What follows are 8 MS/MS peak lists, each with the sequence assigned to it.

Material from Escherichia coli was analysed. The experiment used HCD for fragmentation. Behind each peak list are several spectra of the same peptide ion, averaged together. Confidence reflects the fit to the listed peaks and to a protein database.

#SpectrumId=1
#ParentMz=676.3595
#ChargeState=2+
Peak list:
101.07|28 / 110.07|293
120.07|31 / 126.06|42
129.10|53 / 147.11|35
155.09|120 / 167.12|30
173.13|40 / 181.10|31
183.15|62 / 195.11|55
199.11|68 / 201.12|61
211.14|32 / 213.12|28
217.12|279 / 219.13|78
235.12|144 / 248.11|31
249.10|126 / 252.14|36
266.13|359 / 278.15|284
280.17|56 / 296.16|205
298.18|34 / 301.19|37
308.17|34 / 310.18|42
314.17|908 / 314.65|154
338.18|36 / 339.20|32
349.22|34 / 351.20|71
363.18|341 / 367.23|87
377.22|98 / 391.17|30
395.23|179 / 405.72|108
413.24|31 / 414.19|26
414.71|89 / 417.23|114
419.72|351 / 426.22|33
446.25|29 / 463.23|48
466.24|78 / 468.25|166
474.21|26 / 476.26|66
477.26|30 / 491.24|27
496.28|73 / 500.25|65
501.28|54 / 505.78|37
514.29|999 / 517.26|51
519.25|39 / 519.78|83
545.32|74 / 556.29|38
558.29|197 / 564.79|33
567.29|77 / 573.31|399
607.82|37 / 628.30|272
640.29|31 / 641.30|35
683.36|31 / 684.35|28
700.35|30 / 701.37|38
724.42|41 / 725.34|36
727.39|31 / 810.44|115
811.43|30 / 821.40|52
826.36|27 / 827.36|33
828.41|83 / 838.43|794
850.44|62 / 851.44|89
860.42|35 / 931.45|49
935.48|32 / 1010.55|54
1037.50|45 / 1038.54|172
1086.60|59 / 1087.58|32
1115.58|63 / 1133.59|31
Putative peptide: IGHLAHGNLEYK (confidence 90%)
Peak annotations: 110.07: imm. H; 129.10: y1-H2O; 147.11: y1; 308.17: b3; 310.18: y2; 466.24: y8²⁺; 860.42: y7; 931.45: y8

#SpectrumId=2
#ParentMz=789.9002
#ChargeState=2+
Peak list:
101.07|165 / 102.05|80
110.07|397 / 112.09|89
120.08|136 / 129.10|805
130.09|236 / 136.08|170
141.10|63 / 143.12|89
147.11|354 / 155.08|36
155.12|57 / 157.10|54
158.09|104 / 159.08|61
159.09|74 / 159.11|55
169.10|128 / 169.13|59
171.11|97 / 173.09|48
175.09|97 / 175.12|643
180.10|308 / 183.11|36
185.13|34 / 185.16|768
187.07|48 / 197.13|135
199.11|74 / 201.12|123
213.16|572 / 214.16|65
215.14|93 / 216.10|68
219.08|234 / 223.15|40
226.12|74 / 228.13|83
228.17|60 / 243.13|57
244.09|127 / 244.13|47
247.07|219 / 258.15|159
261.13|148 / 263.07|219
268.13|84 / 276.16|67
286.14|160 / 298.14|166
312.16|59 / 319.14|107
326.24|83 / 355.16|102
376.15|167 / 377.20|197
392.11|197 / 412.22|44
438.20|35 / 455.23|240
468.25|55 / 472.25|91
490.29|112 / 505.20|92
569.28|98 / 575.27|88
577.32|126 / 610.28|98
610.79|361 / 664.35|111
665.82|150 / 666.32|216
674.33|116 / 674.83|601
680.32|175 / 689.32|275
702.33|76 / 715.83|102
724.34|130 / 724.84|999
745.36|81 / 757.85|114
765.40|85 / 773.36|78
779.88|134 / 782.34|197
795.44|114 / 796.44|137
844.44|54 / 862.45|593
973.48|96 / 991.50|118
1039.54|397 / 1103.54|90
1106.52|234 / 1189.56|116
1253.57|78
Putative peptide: IVIM(+15.99)DEPTSSLTEK (confidence 99%)
Peak annotations: 102.05: imm. E; 129.10: y1-H2O; 130.09: y1-NH3; 147.11: y1; 185.16: a2; 213.16: b2; 258.15: y2-H2O; 268.13: int PTS-H2O; 276.16: y2; 286.14: int PTS; 326.24: b3; 376.15: int IM(+15.99)D; 377.20: y3; 392.11: int M(+15.99)DE; 490.29: y4; 505.20: int IM(+15.99)DE; 577.32: y5; 664.35: y6; 765.40: y7; 844.44: y8-H2O; 862.45: y8; 973.48: y9-H2O; 991.50: y9; 1106.52: y10; 1189.56: y11-CH4SO; 1253.57: y11

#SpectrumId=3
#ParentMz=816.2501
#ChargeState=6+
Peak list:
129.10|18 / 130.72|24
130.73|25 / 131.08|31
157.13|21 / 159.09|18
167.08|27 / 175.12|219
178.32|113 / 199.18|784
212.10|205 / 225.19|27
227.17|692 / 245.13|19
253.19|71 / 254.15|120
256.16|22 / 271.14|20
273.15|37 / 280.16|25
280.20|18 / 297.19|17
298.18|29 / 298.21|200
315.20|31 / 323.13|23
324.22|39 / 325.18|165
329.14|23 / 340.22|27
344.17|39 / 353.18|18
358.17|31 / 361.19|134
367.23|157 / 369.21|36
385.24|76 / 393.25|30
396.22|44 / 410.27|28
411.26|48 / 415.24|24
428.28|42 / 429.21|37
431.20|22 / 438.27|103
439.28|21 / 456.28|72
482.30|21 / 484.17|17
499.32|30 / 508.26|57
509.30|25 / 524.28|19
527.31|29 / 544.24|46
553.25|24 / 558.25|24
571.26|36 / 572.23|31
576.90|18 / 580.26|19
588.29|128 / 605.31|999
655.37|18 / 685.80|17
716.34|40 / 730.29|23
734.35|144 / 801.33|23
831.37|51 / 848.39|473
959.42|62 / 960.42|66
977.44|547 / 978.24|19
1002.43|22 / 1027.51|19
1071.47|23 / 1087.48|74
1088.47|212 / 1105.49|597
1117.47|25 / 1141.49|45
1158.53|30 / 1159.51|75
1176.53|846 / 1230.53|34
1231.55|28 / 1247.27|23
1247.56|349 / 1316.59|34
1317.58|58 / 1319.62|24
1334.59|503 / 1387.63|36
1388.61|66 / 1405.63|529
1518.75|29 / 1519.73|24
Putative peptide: IIDAATLTGAAKTALGNDYHALFSFDDALAGRLLASAAQENEPFWR (confidence 90%)
Peak annotations: 159.09: imm. W; 175.12: y1; 199.18: a2; 227.17: b2; 245.13: int PF; 256.16: int ALA; 271.14: int AAQ; 298.21: int LLA; 329.14: int AQE; 344.17: y2-NH3; 358.17: int SAAQ; 361.19: y2; 385.24: int LLAS; 431.20: int PFW; 508.26: y3; 544.24: y8-H2O²⁺; 553.25: y8²⁺; 580.26: y9-NH3²⁺; 588.29: y4-NH3; 605.31: y4; 716.34: y5-H2O; 734.35: y5; 831.37: y6-NH3; 848.39: y6; 959.42: y7-H2O; 960.42: y7-NH3; 977.44: y7; 1087.48: y8-H2O; 1088.47: y8-NH3; 1105.49: y8; 1159.51: y9-NH3; 1176.53: y9; 1230.53: y10-NH3; 1231.55: y10-NH3 M+1; 1247.56: y10; 1316.59: y11-H2O; 1334.59: y11; 1387.63: y12-H2O; 1388.61: y12-NH3; 1405.63: y12

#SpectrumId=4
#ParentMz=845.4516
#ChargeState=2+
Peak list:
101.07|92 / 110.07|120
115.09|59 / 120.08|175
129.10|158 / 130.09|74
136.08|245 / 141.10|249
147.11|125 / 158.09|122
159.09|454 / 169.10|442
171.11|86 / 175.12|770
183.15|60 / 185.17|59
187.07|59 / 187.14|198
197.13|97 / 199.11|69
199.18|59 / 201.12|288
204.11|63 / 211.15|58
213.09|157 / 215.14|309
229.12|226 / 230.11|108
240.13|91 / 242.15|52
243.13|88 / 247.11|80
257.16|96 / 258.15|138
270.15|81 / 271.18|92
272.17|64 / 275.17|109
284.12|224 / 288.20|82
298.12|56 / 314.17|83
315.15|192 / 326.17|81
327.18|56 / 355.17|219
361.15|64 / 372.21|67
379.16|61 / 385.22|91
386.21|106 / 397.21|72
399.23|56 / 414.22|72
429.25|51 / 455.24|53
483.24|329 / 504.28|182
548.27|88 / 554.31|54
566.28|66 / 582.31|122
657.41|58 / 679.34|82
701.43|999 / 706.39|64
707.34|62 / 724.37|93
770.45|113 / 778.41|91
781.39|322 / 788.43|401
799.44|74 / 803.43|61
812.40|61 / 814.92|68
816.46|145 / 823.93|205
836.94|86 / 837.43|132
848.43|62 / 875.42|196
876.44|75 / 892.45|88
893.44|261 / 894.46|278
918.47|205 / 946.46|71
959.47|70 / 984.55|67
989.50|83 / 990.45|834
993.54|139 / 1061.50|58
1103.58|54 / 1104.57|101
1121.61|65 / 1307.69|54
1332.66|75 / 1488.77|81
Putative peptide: ITPAWQVIGGYTQQK (confidence 99%)
Peak annotations: 101.07: imm. Q; 129.10: y1-H2O; 130.09: y1-NH3; 136.08: imm. Y; 147.11: y1; 159.09: imm. W; 187.14: a2; 197.13: b2-H2O; 215.14: b2; 257.16: y2-H2O; 258.15: y2-NH3; 270.15: int TPA; 275.17: y2; 355.17: int PAW; 379.16: int GGYT; 385.22: y3-H2O; 386.21: y3-NH3; 414.22: int WQV; 483.24: int PAWQ; 504.28: y4; 582.31: int PAWQV; 707.34: y6-NH3; 724.37: y6; 778.41: b7-H2O; 781.39: y7; 836.94: precursor-NH3²⁺; 837.43: precursor-NH3²⁺ M+1; 894.46: y8; 993.54: y9; 1103.58: y10-H2O; 1104.57: y10-NH3; 1121.61: y10; 1307.69: y11

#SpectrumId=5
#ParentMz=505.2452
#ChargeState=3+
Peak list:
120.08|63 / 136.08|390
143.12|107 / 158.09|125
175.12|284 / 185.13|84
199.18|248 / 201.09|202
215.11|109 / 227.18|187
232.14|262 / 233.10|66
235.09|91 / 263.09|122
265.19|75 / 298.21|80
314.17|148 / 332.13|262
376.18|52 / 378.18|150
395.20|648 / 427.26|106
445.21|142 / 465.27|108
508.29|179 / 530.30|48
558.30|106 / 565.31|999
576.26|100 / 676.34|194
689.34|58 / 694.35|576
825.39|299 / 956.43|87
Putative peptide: ILAEMMMEGLYGR (confidence 99%)
Peak annotations: 136.08: imm. Y; 158.09: y1-NH3; 175.12: y1; 185.13: int LA; 199.18: a2; 201.09: int AE; 215.11: y2-NH3; 227.18: b2; 232.14: y2; 235.09: int MM-CO; 263.09: int MM; 298.21: b3; 314.17: int LAE; 332.13: int AEM; 378.18: y3-NH3; 395.20: y3; 427.26: b4; 445.21: int LAEM; 508.29: y4; 530.30: a5; 558.30: b5; 565.31: y5; 676.34: y6-H2O; 689.34: b6; 694.35: y6; 825.39: y7; 956.43: y8

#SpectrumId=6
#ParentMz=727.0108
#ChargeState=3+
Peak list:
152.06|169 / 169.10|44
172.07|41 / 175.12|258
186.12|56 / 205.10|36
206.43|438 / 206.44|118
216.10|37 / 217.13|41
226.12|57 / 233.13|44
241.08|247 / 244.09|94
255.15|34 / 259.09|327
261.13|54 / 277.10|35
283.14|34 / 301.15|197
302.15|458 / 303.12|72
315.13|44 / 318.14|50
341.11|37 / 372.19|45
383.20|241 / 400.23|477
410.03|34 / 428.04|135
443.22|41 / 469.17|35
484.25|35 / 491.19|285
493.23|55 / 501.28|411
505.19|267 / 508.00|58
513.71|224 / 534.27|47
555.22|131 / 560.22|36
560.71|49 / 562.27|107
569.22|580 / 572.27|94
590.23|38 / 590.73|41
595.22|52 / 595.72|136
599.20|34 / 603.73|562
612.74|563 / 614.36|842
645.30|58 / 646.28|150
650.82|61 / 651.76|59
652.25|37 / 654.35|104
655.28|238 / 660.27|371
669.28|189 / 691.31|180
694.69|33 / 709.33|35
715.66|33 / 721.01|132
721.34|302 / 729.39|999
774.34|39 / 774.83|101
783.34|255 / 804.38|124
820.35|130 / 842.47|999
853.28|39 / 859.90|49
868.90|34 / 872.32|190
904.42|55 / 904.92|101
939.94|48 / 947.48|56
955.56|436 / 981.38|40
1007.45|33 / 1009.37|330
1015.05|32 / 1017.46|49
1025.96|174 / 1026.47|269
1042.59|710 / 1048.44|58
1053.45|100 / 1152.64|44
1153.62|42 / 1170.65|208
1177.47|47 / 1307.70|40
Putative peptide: KGDAAEGY(+79.97)HQSLIDITPQR (confidence 99%)
Peak annotations: 169.10: b2-NH3; 175.12: y1; 186.12: b2; 216.10: int QS; 226.12: int PQ; 244.09: int GDA; 283.14: b3-H2O; 301.15: b3; 315.13: int GDAA; 372.19: b4; 383.20: y3-NH3; 400.23: y3; 443.22: b5; 484.25: y4-NH3; 501.28: y4; 505.19: b9²⁺; 560.22: b10-H2O²⁺; 560.71: b10-NH3²⁺; 569.22: b10²⁺; 572.27: b6; 603.73: b11-H2O²⁺; 612.74: b11²⁺; 614.36: y5; 654.35: y11²⁺; 660.27: b12-H2O²⁺; 669.28: b12²⁺; 721.01: precursor-H2O³⁺; 721.34: precursor-NH3³⁺; 729.39: y6; 774.34: b14-H2O²⁺; 774.83: b14-NH3²⁺; 783.34: b14²⁺; 804.38: y13²⁺; 842.47: y7; 859.90: y14-H2O²⁺; 868.90: y14²⁺; 872.32: b8; 904.42: y15²⁺; 904.92: y15²⁺ M+1; 939.94: y16²⁺; 955.56: y8; 981.38: a9; 1009.37: b9; 1017.46: y18-NH3²⁺; 1025.96: y18²⁺; 1026.47: y18²⁺ M+1; 1042.59: y9; 1152.64: y10-H2O; 1153.62: y10-NH3; 1170.65: y10; 1307.70: y11

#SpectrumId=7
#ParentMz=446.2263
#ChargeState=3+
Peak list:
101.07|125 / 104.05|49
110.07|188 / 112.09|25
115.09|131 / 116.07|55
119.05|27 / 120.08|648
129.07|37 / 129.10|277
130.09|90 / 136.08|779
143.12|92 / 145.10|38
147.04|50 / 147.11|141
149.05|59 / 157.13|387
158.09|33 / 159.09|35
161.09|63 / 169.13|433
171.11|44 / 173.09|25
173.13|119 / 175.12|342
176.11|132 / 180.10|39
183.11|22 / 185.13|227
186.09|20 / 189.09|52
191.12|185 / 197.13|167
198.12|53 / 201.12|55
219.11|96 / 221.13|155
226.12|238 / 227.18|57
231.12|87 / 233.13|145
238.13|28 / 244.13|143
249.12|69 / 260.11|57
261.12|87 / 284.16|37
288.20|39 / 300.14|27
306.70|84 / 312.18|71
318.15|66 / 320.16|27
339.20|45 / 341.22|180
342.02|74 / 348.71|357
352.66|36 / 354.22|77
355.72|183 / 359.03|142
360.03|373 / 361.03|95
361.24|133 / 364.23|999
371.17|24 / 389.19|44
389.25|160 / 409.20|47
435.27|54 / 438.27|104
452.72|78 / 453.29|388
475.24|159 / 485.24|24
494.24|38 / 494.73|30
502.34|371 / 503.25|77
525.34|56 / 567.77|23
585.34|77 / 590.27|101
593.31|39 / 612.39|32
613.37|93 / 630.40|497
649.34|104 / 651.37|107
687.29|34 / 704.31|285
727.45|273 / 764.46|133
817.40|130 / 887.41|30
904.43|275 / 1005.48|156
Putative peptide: IAFTSLNDYHR (confidence 99%)
Peak annotations: 110.07: imm. H; 112.09: imm. R-NH3; 120.08: imm. F; 136.08: imm. Y; 157.13: a2; 158.09: y1-NH3; 175.12: y1; 185.13: b2; 238.13: y3²⁺; 312.18: y2; 320.16: int AFT; 352.66: y5²⁺; 409.20: y6²⁺; 452.72: y7²⁺; 475.24: y3; 494.24: y8-H2O²⁺; 494.73: y8-NH3²⁺; 503.25: y8²⁺; 567.77: y9-H2O²⁺; 590.27: y4; 687.29: y5-NH3; 704.31: y5; 817.40: y6; 887.41: y7-NH3; 904.43: y7; 1005.48: y8

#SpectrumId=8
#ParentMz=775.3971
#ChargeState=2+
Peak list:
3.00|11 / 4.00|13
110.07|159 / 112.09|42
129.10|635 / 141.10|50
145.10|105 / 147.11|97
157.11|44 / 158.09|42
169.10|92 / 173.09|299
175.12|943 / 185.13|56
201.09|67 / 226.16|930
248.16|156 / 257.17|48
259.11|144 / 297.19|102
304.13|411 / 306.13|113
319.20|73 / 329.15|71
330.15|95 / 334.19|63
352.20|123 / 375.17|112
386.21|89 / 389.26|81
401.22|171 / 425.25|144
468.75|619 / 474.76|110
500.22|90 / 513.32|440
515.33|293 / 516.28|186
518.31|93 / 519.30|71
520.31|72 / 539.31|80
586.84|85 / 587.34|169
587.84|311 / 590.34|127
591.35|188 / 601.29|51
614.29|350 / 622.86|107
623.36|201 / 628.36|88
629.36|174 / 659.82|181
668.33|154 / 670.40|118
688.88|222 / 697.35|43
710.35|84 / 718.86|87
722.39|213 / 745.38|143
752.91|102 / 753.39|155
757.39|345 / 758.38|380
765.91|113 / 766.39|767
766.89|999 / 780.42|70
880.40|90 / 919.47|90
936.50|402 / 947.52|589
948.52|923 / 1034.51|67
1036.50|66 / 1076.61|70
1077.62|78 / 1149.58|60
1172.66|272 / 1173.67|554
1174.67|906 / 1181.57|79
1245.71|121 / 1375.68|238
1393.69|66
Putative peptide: ITHFDHERIPER (confidence 99%)
Peak annotations: 110.07: imm. H; 112.09: imm. R-NH3; 157.11: y1-H2O; 158.09: y1-NH3; 175.12: y1; 334.19: b3-H2O; 352.20: b3; 401.22: y3; 468.75: y7²⁺; 614.29: b5; 659.82: y10-NH3²⁺; 668.33: y10²⁺; 670.40: y5; 710.35: y11-NH3²⁺; 718.86: y11²⁺; 766.39: precursor-H2O²⁺; 766.89: precursor-NH3²⁺; 880.40: b7; 919.47: y7-NH3; 936.50: y7; 1034.51: y8-NH3; 1036.50: b8; 1149.58: b9; 1181.57: y9-NH3; 1375.68: b11